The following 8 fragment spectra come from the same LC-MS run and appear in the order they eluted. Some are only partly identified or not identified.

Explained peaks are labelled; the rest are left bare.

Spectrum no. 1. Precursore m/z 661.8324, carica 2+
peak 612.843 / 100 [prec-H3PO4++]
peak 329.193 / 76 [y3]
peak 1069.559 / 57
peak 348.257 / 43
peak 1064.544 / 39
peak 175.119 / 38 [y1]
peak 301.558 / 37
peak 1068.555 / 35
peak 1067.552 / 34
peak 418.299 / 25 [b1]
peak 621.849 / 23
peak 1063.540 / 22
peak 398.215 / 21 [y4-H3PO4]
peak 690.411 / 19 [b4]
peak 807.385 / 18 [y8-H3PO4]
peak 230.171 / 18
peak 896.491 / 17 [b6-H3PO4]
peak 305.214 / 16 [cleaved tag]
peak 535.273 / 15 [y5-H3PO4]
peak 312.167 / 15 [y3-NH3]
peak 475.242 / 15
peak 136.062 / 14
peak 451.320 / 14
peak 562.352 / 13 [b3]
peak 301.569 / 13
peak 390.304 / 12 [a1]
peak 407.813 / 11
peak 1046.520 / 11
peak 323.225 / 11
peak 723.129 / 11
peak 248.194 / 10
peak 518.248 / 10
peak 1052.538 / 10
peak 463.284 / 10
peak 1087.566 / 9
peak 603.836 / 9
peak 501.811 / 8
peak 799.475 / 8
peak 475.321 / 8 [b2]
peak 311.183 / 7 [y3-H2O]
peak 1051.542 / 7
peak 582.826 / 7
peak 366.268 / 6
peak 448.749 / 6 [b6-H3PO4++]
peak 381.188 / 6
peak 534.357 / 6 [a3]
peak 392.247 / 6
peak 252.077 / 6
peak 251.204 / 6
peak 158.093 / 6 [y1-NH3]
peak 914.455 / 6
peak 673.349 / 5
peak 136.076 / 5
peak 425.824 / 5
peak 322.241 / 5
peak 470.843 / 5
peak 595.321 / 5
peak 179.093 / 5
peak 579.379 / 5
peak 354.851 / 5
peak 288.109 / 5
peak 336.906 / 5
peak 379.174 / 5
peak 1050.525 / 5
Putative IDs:
- (+304.21)-LGSQHS(+79.97)PGR (confidence 99%)
PTMs: a TMTpro tag on the N-terminus and phosphorylation on S6
Chemical formula: C46[13C]7H89N16[15N]2O19P
Mass error: +2.9 ppm
Explained intensity: 41%
Order not fixed by the main ion series: H5-S6, P7-G8

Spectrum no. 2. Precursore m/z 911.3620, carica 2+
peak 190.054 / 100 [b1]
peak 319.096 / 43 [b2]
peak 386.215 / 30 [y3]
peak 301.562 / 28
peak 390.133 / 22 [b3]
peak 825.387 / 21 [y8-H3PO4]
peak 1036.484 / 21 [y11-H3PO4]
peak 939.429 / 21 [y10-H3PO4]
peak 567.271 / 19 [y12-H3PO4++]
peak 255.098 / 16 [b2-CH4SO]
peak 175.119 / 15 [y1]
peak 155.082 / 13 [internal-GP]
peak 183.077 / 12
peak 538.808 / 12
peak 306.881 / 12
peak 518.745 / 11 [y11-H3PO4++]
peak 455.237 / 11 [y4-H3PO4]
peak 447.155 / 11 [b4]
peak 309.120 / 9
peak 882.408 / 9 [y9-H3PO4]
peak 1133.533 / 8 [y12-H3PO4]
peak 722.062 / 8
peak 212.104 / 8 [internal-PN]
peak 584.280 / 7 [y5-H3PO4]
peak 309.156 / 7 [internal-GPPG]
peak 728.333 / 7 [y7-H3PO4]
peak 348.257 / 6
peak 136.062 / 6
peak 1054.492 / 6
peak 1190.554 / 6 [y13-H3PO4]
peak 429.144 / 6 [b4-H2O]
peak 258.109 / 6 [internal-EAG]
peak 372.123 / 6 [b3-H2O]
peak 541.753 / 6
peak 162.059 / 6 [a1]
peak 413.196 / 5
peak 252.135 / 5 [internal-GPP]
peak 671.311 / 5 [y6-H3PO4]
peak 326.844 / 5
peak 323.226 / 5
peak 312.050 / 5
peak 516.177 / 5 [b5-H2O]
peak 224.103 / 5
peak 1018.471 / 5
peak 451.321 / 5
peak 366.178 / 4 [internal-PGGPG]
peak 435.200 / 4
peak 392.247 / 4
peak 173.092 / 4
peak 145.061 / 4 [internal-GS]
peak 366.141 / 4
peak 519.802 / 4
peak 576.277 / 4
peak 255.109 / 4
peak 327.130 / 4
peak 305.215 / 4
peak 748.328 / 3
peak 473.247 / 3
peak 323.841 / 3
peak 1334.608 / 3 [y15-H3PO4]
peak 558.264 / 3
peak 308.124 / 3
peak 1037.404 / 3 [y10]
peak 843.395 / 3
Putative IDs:
- (+42.01)-M(+15.99)EAGSGPPGGPGSES(+79.97)PNR (confidence 90%)
- (+42.01)-M(+15.99)EAGSGPPGGPGS(+79.97)ESPNR (confidence 10%)
PTMs: acetylation on the N-terminus, oxidation on M1 and phosphorylation on S15
Chemical formula: C69H109N22O32PS
Mass error: +3.2 ppm
Explained intensity: 70%
Protein: IQ motif and SEC7 domain-containing protein 2 (Iqsec2, Q5DU25)
Protein positions: 1-18
Protein's organism: Mus musculus
Order not fixed by the main ion series: S5-P8, G9-S15, P16-N17

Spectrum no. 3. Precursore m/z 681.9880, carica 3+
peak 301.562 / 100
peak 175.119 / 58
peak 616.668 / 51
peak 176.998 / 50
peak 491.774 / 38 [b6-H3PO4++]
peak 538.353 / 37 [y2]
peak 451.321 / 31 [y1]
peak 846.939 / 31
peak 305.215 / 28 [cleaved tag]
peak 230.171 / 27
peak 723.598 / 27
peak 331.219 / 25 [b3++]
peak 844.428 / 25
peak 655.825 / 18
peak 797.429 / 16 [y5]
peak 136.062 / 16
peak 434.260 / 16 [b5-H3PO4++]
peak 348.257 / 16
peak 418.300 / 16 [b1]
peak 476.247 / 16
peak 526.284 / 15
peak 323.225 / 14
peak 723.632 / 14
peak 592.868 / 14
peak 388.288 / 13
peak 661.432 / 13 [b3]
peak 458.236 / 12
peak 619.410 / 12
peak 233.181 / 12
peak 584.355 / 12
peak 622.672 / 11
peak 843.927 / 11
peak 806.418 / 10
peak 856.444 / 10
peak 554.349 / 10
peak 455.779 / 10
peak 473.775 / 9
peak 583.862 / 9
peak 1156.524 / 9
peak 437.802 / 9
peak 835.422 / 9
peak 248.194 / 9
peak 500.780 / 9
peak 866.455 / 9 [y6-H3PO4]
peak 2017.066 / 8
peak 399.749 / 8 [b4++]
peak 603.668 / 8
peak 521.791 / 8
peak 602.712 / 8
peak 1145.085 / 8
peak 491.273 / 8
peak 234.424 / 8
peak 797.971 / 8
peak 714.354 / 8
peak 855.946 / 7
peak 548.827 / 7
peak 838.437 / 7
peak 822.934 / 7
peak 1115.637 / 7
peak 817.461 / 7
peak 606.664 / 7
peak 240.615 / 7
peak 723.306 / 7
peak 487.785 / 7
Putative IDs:
- (+304.21)-LSRHS(+79.97)DS(+79.97)GSDSK(+304.21) (confidence 90%)
- (+304.21)-LSRHS(+79.97)DSGS(+79.97)DSK(+304.21) (confidence 10%)
PTMs: a TMTpro tag on the N-terminus, phosphorylation on S5, phosphorylation on S7 and a TMTpro tag on K12
Chemical formula: C65[13C]14H134N20[15N]4O34P2
Mass error: +4.9 ppm
Explained intensity: 22%
Protein: Protein bassoon (Bsn, O88737)
Protein positions: 2641-2652
Protein's organism: Mus musculus
Order not fixed by the main ion series: S2-R3, S5-S7, G8-D10

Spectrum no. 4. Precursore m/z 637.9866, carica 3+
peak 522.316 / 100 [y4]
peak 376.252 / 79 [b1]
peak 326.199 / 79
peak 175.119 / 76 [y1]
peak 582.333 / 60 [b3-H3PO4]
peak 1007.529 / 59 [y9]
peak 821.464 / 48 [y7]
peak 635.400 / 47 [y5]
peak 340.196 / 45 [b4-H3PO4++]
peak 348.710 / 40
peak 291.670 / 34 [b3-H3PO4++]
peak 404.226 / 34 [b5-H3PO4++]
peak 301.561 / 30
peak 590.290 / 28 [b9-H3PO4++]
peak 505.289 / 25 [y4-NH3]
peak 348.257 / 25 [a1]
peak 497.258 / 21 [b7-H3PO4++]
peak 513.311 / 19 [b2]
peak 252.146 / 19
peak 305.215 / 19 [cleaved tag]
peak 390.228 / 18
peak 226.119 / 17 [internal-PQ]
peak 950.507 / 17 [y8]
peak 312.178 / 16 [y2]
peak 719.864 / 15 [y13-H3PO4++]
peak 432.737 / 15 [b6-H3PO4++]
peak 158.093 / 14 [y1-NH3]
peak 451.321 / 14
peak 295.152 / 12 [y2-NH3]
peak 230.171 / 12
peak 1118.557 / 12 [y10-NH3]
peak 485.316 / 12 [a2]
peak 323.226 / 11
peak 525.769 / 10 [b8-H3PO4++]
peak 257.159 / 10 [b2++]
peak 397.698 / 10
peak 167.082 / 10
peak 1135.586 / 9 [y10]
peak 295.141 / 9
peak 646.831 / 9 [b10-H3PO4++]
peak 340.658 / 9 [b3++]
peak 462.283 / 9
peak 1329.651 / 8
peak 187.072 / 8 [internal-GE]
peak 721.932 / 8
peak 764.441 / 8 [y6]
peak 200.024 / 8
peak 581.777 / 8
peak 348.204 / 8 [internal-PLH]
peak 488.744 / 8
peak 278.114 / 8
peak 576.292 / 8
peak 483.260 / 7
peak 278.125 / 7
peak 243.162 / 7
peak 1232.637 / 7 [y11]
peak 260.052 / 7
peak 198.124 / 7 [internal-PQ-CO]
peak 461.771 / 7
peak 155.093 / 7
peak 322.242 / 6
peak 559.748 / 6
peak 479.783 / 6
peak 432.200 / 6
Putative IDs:
- (+304.21)-AHS(+79.97)PQGEGEIPLHR (confidence 99%)
PTMs: a TMTpro tag on the N-terminus and phosphorylation on S3
Chemical formula: C73[13C]7H128N23[15N]2O27P
Mass error: +2.9 ppm
Explained intensity: 71%
Protein: SH3 and multiple ankyrin repeat domains protein 3 (Shank3, Q4ACU6)
Protein positions: 480-493
Protein's organism: Mus musculus
Order not fixed by the main ion series: P11-L12

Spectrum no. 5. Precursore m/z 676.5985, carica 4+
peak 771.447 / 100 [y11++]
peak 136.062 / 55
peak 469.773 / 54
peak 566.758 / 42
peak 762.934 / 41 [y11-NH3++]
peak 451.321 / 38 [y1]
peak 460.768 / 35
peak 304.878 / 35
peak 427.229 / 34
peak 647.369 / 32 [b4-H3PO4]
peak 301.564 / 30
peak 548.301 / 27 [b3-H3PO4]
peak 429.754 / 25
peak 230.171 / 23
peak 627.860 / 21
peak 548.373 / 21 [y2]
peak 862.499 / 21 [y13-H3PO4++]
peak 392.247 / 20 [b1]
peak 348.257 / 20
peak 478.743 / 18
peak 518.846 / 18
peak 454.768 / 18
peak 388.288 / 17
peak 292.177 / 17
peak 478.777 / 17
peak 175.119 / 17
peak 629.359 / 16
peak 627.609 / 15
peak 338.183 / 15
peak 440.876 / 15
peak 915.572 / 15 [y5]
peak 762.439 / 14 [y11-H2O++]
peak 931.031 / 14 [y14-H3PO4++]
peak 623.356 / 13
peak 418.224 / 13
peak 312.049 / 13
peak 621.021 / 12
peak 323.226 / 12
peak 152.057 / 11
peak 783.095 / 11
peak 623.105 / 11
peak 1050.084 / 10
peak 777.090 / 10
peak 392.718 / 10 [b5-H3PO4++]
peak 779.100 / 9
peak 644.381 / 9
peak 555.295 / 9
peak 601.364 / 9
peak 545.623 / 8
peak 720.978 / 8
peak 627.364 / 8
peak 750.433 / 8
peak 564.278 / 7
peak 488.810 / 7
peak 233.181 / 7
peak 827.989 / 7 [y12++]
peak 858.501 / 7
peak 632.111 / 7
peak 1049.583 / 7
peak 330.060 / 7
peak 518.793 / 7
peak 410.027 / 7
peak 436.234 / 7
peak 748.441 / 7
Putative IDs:
- (+304.21)-SSS(+79.97)VHS(+79.97)IPSTANRPNRPK(+304.21) (confidence 40%)
- (+304.21)-SS(+79.97)SVHS(+79.97)IPSTANRPNRPK(+304.21) (confidence 40%)
- (+304.21)-SSS(+79.97)VHSIPS(+79.97)TANRPNRPK(+304.21) (confidence 5%)
- (+304.21)-SS(+79.97)SVHSIPS(+79.97)TANRPNRPK(+304.21) (confidence 5%)
Protein: Calcium-activated potassium channel subunit alpha-1 (Kcnma1, Q08460)
Protein positions: 1176-1193
Protein's organism: Mus musculus

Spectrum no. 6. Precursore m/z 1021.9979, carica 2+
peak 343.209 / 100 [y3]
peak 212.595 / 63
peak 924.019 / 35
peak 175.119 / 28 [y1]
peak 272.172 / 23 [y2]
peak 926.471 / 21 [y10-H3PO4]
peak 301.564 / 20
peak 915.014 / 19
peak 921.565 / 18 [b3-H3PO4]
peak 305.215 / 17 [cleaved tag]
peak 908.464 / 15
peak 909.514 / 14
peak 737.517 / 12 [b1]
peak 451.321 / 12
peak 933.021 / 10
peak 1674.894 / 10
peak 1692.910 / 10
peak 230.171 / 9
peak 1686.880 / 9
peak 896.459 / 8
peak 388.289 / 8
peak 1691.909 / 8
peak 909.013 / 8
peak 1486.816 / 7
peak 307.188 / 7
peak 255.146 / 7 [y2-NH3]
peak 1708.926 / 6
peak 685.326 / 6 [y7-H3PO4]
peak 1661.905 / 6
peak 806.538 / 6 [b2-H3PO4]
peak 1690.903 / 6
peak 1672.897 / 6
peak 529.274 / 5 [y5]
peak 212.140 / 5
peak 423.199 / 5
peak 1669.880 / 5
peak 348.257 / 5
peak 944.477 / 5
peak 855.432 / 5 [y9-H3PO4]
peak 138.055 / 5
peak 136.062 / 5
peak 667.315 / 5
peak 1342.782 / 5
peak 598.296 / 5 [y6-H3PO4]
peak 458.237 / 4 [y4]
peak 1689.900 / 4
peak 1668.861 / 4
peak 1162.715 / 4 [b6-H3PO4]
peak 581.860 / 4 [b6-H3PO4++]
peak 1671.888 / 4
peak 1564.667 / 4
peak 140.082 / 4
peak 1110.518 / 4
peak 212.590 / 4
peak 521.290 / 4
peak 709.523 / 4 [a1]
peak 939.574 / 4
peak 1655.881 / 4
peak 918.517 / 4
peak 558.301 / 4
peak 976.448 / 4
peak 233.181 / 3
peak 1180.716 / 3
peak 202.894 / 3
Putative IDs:
- (+304.21)-K(+304.21)S(+79.97)DAGISS(+79.97)ADAPR (confidence 95%)
- (+304.21)-K(+304.21)S(+79.97)DAGIS(+79.97)SADAPR (confidence 5%)
PTMs: a TMTpro tag on the N-terminus, a TMTpro tag on K1, phosphorylation on S2 and phosphorylation on S8
Chemical formula: C67[13C]14H139N19[15N]4O33P2
Mass error: +3.9 ppm
Explained intensity: 40%
Protein: Leucine-rich repeat and immunoglobulin-like domain-containing nogo receptor-interacting protein 1 (Lingo1, Q9D1T0)
Protein positions: 595-607
Protein's organism: Mus musculus
Order not fixed by the main ion series: S2-S8

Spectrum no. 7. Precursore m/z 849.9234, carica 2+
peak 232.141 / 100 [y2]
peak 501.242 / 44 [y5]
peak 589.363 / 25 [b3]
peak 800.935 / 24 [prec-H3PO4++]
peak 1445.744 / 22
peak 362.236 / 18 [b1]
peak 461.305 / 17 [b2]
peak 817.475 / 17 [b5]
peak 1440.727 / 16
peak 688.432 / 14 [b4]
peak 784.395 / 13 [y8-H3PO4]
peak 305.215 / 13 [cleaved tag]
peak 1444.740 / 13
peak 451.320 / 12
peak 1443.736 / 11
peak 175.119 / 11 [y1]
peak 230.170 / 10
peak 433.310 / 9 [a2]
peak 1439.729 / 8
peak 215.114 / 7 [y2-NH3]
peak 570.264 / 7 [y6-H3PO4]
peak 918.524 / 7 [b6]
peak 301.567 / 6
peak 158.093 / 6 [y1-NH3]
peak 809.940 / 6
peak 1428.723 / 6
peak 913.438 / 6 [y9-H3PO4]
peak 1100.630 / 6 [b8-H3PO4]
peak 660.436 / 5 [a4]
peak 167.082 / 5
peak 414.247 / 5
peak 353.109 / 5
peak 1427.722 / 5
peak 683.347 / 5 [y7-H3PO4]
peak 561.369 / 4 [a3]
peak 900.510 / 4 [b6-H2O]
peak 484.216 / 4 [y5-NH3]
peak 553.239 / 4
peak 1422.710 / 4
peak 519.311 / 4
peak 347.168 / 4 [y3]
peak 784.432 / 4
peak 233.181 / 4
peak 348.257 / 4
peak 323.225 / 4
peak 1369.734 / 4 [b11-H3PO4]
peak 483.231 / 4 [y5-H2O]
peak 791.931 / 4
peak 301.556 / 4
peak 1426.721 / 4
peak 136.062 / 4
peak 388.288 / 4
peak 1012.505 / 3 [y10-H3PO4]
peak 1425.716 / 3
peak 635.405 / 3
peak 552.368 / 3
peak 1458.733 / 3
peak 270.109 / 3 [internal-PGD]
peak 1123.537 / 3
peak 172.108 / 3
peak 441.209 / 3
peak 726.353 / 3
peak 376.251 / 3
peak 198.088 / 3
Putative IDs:
- (+304.21)-GVQVETIS(+79.97)PGDGR (confidence 99%)
PTMs: a TMTpro tag on the N-terminus and phosphorylation on S8
Chemical formula: C62[13C]7H117N18[15N]2O27P
Mass error: +0.7 ppm
Explained intensity: 65%
Protein: Peptidyl-prolyl cis-trans isomerase FKBP1A (Fkbp1a, P26883)
Protein positions: 2-14
Protein's organism: Mus musculus
Order not fixed by the main ion series: I7-S8, P9-G10

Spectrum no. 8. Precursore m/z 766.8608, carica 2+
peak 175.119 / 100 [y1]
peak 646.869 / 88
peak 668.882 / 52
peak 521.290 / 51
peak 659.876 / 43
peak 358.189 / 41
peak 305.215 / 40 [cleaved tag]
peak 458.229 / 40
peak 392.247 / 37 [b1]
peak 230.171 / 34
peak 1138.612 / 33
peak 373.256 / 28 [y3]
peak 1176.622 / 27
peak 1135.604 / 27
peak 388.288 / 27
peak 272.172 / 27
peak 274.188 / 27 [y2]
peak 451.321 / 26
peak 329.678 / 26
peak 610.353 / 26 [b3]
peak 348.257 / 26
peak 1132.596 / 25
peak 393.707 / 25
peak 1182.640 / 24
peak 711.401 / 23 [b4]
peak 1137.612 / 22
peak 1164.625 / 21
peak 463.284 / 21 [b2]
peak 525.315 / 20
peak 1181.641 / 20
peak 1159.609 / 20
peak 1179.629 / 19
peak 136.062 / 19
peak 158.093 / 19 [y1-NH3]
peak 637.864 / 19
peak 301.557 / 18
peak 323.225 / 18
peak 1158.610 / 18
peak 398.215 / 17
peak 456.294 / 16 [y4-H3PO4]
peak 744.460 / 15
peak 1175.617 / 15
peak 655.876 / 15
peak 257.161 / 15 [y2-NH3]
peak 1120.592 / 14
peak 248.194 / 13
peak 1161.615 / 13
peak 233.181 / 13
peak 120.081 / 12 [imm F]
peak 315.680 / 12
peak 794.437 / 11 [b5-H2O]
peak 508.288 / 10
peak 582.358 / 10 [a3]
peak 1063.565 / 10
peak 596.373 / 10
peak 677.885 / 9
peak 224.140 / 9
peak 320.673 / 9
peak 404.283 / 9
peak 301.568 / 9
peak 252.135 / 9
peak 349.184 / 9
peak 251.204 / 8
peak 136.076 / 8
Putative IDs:
- (+304.21)-SAFTTS(+79.97)T(+79.97)VVR (confidence 50%)
- (+304.21)-SAFTT(+79.97)ST(+79.97)VVR (confidence 40%)
- (+304.21)-SAFTT(+79.97)S(+79.97)TVVR (confidence 5%)
Protein: Metabotropic glutamate receptor 5 (Grm5, Q3UVX5)
Protein positions: 834-843
Protein's organism: Mus musculus

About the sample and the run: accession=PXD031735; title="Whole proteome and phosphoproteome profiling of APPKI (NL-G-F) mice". This one is from Mus musculus. Brain proteome and phosphoproteome of APP knock-in (NL-G-F) mice were profiled with TMT labelling and compared with wild type controls to understand molecular changes in amyloid pathology. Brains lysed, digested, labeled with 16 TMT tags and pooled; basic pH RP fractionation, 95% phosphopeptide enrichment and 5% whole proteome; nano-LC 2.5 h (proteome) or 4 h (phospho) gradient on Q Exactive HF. Sample details: material: brain. The sample was digested using trypsin. The fragmentation method was HCD, and the measurements were made on Q Exactive HF.